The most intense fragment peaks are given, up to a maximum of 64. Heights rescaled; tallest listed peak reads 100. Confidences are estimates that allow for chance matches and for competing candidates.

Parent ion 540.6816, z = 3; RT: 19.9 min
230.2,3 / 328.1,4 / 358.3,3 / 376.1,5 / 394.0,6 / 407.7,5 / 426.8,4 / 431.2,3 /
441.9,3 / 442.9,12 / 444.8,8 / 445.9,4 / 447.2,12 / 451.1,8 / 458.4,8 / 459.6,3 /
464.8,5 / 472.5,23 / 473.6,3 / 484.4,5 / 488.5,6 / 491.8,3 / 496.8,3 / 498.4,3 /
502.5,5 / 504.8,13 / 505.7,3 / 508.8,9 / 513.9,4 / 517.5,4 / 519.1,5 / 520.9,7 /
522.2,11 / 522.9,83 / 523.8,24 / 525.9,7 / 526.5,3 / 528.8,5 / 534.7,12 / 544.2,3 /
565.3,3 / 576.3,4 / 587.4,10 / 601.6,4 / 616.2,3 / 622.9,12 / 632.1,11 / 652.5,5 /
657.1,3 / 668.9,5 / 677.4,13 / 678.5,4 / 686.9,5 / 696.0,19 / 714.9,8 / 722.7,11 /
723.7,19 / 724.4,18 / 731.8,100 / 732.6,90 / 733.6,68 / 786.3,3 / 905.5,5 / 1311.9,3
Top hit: [TMT6plex]-KK[TMT6plex]VETEAK[TMT6plex] (65%) or K[TMT6plex]K[TMT6plex]VETEAK[TMT6plex] (30%)
Positional isomers that this scan does not fully resolve.
Neutral mass: 1619.023 Da
Explained peaks (first sequence):
230.2,3 ? / 328.1,4 ? / 358.3,3 ? / 376.1,5 ? / 394.0,6 ? / 407.7,5 ? / 426.8,4 ? / 431.2,3 ? /
441.9,3 ? / 442.9,12 ? / 444.8,8 ? / 445.9,4 ? / 447.2,12 y2 / 451.1,8 ? / 458.4,8 ? / 459.6,3 ? /
464.8,5 ? / 472.5,23 b4^2+ / 473.6,3 ? / 484.4,5 ? / 488.5,6 ? / 491.8,3 ? / 496.8,3 ? / 498.4,3 ? /
502.5,5 ? / 504.8,13 ? / 505.7,3 ? / 508.8,9 ? / 513.9,4 ? / 517.5,4 ? / 519.1,5 ? / 520.9,7 ? /
522.2,11 ? / 522.9,83 b5^2+ / 523.8,24 ? / 525.9,7 ? / 526.5,3 ? / 528.8,5 ? / 534.7,12 precursor-H2O^3+ / 544.2,3 ? /
565.3,3 ? / 576.3,4 y3 / 587.4,10 b6^2+ / 601.6,4 ? / 616.2,3 ? / 622.9,12 b7^2+ or y7-H2O^2+ / 632.1,11 y7^2+ / 652.5,5 ? /
657.1,3 ? / 668.9,5 ? / 677.4,13 y4 / 678.5,4 y4 M+1 / 686.9,5 ? / 696.0,19 ? / 714.9,8 ? / 722.7,11 ? /
723.7,19 ? / 724.4,18 ? / 731.8,100 ? / 732.6,90 ? / 733.6,68 ? / 786.3,3 ? / 905.5,5 y6 / 1311.9,3 ?

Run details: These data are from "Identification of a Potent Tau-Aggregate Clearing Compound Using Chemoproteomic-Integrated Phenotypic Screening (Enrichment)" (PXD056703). The sample was taken from Homo sapiens. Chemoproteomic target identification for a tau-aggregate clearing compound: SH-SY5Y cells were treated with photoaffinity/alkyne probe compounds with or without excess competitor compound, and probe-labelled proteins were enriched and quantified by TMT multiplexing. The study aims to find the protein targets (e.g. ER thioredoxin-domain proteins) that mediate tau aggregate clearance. Experimental condition: strain: SH-SY5Y; material: cell lysate; extract: streptavidin enrichment of probe-labelled proteins. Protease: trypsin. These are CID spectra acquired on Orbitrap Fusion Lumos. MS2 resolution: low (0.5 m/z tolerance).